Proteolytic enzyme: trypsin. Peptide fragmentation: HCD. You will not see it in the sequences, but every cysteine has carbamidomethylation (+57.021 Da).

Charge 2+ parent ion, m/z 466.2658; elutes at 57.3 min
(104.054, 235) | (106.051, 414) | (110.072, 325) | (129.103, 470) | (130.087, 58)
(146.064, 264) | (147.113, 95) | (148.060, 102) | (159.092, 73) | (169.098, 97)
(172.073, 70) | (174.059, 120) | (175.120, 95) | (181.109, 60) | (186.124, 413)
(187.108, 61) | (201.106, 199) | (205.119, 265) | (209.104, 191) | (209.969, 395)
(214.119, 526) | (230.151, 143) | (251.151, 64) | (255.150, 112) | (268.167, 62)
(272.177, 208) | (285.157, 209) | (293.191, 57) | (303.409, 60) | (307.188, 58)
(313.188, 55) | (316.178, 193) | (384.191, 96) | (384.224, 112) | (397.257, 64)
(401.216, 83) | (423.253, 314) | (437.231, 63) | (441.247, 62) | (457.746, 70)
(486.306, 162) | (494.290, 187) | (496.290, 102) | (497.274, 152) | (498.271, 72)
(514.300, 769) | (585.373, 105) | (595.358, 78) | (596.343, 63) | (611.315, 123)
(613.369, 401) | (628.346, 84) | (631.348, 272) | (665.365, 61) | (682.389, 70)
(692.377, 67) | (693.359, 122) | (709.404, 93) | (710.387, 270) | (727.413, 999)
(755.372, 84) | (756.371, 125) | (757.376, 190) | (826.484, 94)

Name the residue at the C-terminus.
The residue is serine (S).

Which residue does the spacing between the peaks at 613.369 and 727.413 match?
They sit 114.044 apart, and that matches asparagine (N) (residue mass 114.043).

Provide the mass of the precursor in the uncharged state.
Subtract 1.00728 from the m/z and multiply the result by 2: 930.517 Da.

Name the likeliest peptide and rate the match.
1) TKGNIVNVS - 98%

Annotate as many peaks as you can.
y1+ (106.051), y2-H2O+ (187.108), y2+ (205.119), b2+ (230.151), internal GNI (285.157), b6++ (307.188), internal VNV (313.188), b4-NH3+ (384.191), internal GNIV (384.224), b4+ (401.216), internal NIVN (441.247), a5+ (486.306), b5-H2O+ (496.290), b5-NH3+ (497.274), b5+ (514.300), a6+ (585.373), b6-H2O+ (595.358), b6-NH3+ (596.343), b6+ (613.369), b7-H2O+ (709.404), b7-NH3+ (710.387), b7+ (727.413), b8+ (826.484)

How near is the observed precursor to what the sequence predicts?
Using the theoretical m/z of 466.2640, one obtains an error of +3.9 ppm.

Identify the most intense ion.
The m/z 727.413 peak is b7+, meaning the first 7 residues (TKGNIVN), charge 1+.